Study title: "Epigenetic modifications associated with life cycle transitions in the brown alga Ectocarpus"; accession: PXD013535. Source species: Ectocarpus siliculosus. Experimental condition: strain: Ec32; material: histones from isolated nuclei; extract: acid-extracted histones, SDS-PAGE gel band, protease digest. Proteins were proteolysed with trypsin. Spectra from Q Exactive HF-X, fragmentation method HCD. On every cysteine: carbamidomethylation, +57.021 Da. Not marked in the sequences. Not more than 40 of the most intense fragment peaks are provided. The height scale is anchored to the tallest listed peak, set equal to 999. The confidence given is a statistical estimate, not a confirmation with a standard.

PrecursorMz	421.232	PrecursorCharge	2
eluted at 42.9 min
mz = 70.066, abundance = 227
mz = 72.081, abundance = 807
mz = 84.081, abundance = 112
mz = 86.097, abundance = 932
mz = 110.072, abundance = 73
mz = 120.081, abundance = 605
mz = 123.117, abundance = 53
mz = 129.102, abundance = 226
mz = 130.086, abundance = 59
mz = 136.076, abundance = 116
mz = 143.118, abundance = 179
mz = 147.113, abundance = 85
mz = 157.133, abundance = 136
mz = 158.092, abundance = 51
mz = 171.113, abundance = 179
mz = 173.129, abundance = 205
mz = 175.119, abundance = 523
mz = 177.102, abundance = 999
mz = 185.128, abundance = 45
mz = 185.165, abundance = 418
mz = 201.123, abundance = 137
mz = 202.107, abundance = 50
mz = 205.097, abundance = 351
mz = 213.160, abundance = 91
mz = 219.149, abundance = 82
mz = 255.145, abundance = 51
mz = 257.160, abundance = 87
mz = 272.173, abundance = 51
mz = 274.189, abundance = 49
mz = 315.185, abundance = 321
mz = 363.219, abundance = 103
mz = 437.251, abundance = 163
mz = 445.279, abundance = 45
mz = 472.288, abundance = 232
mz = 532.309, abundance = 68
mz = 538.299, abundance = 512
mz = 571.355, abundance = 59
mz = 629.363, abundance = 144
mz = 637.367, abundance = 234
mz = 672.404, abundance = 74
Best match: GFVTYVR
How sure: 99%
Close rivals: n/a
Theoretical neutral mass: 840.4494 Da; Share of listed intensity explained: 54%; Taxon: Ectocarpus siliculosus; Neutral mass: 840.449 Da
Peak annotations: imm(V) at 72.081; imm(F) at 120.081; imm(Y) at 136.076; y1-NH3 at 158.092; internal-VT-CO at 173.129; y1 at 175.119; a2 at 177.102; internal-VT at 201.123; b2 at 205.097; y2-NH3 at 257.160; y2 at 274.189; y3 at 437.251; y4 at 538.299; y5 at 637.367